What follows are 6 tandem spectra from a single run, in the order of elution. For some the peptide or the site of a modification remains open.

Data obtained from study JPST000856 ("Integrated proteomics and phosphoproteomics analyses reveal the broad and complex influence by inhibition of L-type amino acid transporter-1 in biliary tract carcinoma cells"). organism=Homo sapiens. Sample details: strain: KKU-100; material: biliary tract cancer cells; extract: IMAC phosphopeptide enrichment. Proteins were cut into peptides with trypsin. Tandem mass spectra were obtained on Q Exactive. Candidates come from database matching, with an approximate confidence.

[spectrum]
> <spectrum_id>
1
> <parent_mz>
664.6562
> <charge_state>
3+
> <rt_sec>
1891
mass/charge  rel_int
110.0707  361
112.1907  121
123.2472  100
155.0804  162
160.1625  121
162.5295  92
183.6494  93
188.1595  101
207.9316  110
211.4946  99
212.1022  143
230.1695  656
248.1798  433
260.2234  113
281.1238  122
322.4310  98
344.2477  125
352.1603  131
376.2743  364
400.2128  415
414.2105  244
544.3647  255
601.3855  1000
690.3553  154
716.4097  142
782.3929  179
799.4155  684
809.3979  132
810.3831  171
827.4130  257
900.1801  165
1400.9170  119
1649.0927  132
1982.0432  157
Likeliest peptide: [+229.1629]-RGC[+57.0215]SHPGGS[+79.9663]ADGPAK[+229.1629] (0.90)
Theoretical neutral mass: 1990.9450 Da
Error: +0.9 ppm
Explained intensity: 59%
Residues whose order the peaks leave open: R1-S4, P6-A10, P13-A14
Matched peaks: 376.2743 is y(1); 544.3647 is y(3); 601.3855 is y(4); 716.4097 is y(5); 690.3553 is b(4); 827.4130 is b(5); 414.2105 is b(5)^2; 809.3979 is b(5)-H2O; 810.3831 is b(5)-NH3; 799.4155 is a(5); 212.1022 is internal-PGG; 110.0707 is immonium H; 230.1695 is intact tag

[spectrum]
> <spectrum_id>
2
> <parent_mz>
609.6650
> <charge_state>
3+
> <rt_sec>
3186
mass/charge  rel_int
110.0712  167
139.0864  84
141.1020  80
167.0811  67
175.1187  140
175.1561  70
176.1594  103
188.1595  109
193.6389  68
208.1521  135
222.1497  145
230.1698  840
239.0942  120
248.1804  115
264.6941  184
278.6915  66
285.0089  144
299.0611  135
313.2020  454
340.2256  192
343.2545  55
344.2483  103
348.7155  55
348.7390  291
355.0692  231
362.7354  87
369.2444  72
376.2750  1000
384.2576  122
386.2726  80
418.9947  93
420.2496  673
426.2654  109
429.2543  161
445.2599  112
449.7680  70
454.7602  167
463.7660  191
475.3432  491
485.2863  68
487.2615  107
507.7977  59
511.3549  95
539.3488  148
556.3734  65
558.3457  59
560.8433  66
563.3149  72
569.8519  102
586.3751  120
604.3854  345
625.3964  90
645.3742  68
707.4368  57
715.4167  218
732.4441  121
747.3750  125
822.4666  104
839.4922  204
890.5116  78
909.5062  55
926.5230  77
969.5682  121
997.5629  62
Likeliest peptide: [+229.1629]-RGLS[+79.9663]VDSAQEVK[+229.1629] (0.99)
Theoretical neutral mass: 1825.9705 Da
Error: +1.5 ppm
Explained intensity: 57%
Residues whose order the peaks leave open: S4-D6, S7-A8
Matched peaks: 376.2750 is y(1); 475.3432 is y(2); 604.3854 is y(3); 732.4441 is y(4); 890.5116 is y(6); 386.2726 is b(1); 193.6389 is b(1)^2; 222.1497 is b(2)^2; 556.3734 is b(3); 278.6915 is b(3)^2; 586.3751 is y(3)-H2O; 715.4167 is y(4)-NH3; 426.2654 is b(2)-NH3; 539.3488 is b(3)-NH3; 625.3964 is b(4)-H3PO4; 313.2020 is b(4)-H3PO4^2; 362.7354 is b(5)-H3PO4^2; 839.4922 is b(6)-H3PO4; 420.2496 is b(6)-H3PO4^2; 926.5230 is b(7)-H3PO4; 463.7660 is b(7)-H3PO4^2; 997.5629 is b(8)-H3PO4; 563.3149 is b(9)-H3PO4^2; 230.1698 is intact tag

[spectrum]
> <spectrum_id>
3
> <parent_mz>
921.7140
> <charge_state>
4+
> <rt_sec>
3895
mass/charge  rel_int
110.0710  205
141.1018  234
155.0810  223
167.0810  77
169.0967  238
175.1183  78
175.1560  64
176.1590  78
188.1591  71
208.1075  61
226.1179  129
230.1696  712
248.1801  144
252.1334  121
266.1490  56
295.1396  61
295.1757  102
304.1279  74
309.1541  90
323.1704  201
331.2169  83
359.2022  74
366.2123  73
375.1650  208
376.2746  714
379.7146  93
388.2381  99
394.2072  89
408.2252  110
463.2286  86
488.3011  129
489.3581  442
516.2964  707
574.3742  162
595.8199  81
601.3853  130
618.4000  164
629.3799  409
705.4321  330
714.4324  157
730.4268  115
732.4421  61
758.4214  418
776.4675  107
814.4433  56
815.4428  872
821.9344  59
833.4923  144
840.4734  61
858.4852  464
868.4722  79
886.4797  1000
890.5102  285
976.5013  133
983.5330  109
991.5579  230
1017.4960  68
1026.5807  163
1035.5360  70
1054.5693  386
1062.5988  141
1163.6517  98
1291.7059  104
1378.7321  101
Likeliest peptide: [+229.1629]-TGQLEGAPAPGPAAS[+79.9663]PQTLDHSGATATGGASELK[+229.1629] (0.95)
Theoretical neutral mass: 3682.8245 Da
Error: +0.6 ppm
Explained intensity: 81%
Residues whose order the peaks leave open: P10-S15, P16-H21, G23-A24
Matched peaks: 376.2746 is y(1); 489.3581 is y(2); 618.4000 is y(3); 705.4321 is y(4); 776.4675 is y(5); 833.4923 is y(6); 890.5102 is y(7); 991.5579 is y(8); 1062.5988 is y(9); 1163.6517 is y(10); 1291.7059 is y(12); 1378.7321 is y(13); 1035.5360 is y(19)^2; 331.2169 is b(1); 388.2381 is b(2); 516.2964 is b(3); 629.3799 is b(4); 758.4214 is b(5); 815.4428 is b(6); 886.4797 is b(7); 983.5330 is b(8); 1054.5693 is b(9); 868.4722 is b(7)-H2O; 488.3011 is a(3); 601.3853 is a(4); 730.4268 is a(5); 858.4852 is a(7); 1026.5807 is a(9); 141.1018 is internal-AP-CO; 155.0810 is internal-PG; 169.0967 is internal-AP; 226.1179 is internal-PQ; 252.1334 is internal-PGP; 266.1490 is internal-PAP; 323.1704 is internal-PAPG; 394.2072 is internal-PGPAA; 110.0710 is immonium H; 230.1696 is intact tag

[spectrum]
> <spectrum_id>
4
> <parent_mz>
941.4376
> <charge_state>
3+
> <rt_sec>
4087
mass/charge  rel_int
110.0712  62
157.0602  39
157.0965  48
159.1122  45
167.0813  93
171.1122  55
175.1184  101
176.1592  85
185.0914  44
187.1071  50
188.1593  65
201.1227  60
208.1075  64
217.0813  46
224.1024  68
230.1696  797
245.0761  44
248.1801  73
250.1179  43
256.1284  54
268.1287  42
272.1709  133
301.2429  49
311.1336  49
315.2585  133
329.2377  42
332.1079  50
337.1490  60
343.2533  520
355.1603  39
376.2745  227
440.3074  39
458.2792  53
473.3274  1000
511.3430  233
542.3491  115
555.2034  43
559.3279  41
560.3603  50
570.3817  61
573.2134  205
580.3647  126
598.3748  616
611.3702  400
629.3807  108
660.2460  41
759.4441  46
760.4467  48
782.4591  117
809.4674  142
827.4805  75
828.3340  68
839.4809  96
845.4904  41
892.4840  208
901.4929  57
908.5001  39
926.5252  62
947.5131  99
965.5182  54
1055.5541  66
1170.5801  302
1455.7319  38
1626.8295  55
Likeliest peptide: [+229.1629]-LPASPSGSEDLSSVS[+79.9663]SS[+79.9663]PTSSPK[+229.1629] (0.20) / [+229.1629]-LPASPSGSEDLSSVSS[+79.9663]S[+79.9663]PTSSPK[+229.1629] (0.15) / [+229.1629]-LPASPSGSEDLSS[+79.9663]VSSS[+79.9663]PTSSPK[+229.1629] (0.10) / [+229.1629]-LPASPSGSEDLS[+79.9663]SVSSS[+79.9663]PTSSPK[+229.1629] (0.10)
Same sequence; the site is what is uncertain.
Matched peaks (first sequence): 376.2745 is y(1); 473.3274 is y(2); 560.3603 is y(3); 845.4904 is y(6); 343.2533 is b(1); 440.3074 is b(2); 511.3430 is b(3); 598.3748 is b(4); 782.4591 is b(6); 839.4809 is b(7); 1055.5541 is b(9); 1170.5801 is b(10); 542.3491 is y(3)-H2O; 272.1709 is y(3)-NH3^2; 629.3807 is y(4)-H2O; 827.4805 is y(6)-H2O; 580.3647 is b(4)-H2O; 908.5001 is b(8)-H2O; 315.2585 is a(1); 570.3817 is a(4); 157.0965 is internal-SP-CO; 159.1122 is internal-SV-CO; 167.0813 is internal-SP-H2O; 185.0914 is internal-SP; 187.1071 is internal-SV; 201.1227 is internal-LS; 217.0813 is internal-SE; 245.0761 is internal-ED; 256.1284 is internal-PAS; 332.1079 is internal-SED; 573.2134 is internal-PSGSED; 230.1696 is intact tag

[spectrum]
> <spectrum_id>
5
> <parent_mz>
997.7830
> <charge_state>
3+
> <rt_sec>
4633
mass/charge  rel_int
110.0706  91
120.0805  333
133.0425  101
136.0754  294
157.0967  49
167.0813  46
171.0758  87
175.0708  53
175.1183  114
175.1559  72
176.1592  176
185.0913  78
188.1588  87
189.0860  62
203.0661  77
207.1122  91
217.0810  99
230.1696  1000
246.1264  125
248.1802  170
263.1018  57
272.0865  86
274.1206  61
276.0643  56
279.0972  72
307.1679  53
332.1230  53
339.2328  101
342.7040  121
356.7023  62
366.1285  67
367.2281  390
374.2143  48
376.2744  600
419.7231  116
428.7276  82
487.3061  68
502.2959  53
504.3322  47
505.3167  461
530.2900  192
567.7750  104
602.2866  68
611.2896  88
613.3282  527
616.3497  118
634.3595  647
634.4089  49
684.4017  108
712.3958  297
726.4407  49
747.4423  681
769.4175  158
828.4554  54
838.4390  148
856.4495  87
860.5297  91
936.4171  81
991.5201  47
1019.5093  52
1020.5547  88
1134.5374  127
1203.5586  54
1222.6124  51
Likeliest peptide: [+229.1629]-HYT[+79.9663]VGSYDSFDTSSDC[+57.0215]IIEEK[+229.1629] (0.98)
Theoretical neutral mass: 2990.3298 Da
Error: -0.9 ppm
Explained intensity: 81%
Residues whose order the peaks leave open: T3-S13, S14-D15
Matched peaks: 376.2744 is y(1); 505.3167 is y(2); 634.3595 is y(3); 747.4423 is y(4); 860.5297 is y(5); 1020.5547 is y(6); 1222.6124 is y(8); 367.2281 is b(1); 530.2900 is b(2); 487.3061 is y(2)-H2O; 616.3497 is y(3)-H2O; 613.3282 is b(3)-H3PO4; 307.1679 is b(3)-H3PO4^2; 712.3958 is b(4)-H3PO4; 356.7023 is b(4)-H3PO4^2; 769.4175 is b(5)-H3PO4; 856.4495 is b(6)-H3PO4; 936.4171 is b(6)-H2O; 428.7276 is b(6)-H3PO4^2; 1019.5093 is b(7)-H3PO4; 1134.5374 is b(8)-H3PO4; 567.7750 is b(8)-H3PO4^2; 611.2896 is b(9)-H3PO4^2; 339.2328 is a(1); 502.2959 is a(2); 157.0967 is internal-VG; 171.0758 is internal-TS-H2O; 175.0708 is internal-SS; 189.0860 is internal-TS; 203.0661 is internal-DS; 217.0810 is internal-DT; 246.1264 is internal-C[+57.0215]I-CO; 263.1018 is internal-FD; 274.1206 is internal-C[+57.0215]I; 276.0643 is internal-DC[+57.0215]; 279.0972 is internal-YD; 366.1285 is internal-SYD; 110.0706 is immonium H; 120.0805 is immonium F; 133.0425 is immonium C(cam); 136.0754 is immonium Y; 230.1696 is intact tag

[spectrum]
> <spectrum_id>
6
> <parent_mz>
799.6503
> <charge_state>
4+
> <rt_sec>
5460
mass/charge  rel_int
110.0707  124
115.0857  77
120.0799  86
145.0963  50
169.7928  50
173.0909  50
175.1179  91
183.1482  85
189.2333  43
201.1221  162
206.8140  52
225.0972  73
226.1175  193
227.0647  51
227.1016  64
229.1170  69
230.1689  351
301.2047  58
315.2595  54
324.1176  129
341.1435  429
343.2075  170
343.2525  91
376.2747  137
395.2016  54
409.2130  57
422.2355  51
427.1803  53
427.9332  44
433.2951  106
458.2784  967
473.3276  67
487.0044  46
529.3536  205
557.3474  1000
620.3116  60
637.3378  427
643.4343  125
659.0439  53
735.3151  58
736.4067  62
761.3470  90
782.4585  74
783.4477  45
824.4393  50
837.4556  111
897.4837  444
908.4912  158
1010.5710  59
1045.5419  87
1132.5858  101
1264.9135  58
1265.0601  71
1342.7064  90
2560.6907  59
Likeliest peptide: [+229.1629]-IDVPQDLEDDLTATPLSHATVPQS[+79.9663]PAR (0.99)
Theoretical neutral mass: 3194.5699 Da
Error: +0.7 ppm
Explained intensity: 75%
Residues whose order the peaks leave open: P4-Q5, E8-V21, P22-S24, P25-A26
Matched peaks: 175.1179 is y(1); 343.2075 is y(3); 735.3151 is y(6); 343.2525 is b(1); 458.2784 is b(2); 557.3474 is b(3); 782.4585 is b(5); 897.4837 is b(6); 1010.5710 is b(7); 637.3378 is y(6)-H3PO4; 736.4067 is y(7)-H3PO4; 837.4556 is y(8)-H3PO4; 908.4912 is y(9)-H3PO4; 1045.5419 is y(10)-H3PO4; 1132.5858 is y(11)-H3PO4; 1342.7064 is y(13)-H3PO4; 315.2595 is a(1); 529.3536 is a(3); 145.0963 is internal-TA-CO; 173.0909 is internal-TA; 201.1221 is internal-LS; 225.0972 is internal-SH; 226.1175 is internal-PQ; 229.1170 is internal-DL; 341.1435 is internal-PQD; 110.0707 is immonium H; 230.1689 is intact tag